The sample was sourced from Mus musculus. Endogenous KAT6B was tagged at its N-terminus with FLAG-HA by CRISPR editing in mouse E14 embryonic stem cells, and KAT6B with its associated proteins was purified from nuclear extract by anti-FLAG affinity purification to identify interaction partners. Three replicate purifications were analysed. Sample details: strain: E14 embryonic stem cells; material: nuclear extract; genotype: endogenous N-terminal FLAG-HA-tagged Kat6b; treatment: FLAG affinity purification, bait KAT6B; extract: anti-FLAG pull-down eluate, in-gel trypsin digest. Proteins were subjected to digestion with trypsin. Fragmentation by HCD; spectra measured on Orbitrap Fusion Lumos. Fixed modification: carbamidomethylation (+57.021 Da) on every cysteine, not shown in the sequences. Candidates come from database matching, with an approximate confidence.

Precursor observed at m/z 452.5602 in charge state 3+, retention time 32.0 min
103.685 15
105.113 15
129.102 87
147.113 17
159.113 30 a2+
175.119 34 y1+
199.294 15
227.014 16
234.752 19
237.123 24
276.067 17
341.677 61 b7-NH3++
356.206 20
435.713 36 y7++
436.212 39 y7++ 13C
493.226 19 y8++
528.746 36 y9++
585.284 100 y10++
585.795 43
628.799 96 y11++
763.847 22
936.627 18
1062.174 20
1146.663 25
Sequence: VSLADGREESHR (99%)
Chemical formula: C54H90N20O21 | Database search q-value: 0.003 | Protein match: DNA-directed RNA polymerase I subunit RPA49 (Polr1e, Q8K202) | Residues: 447-458 | Stretches of unproven order: G6-H11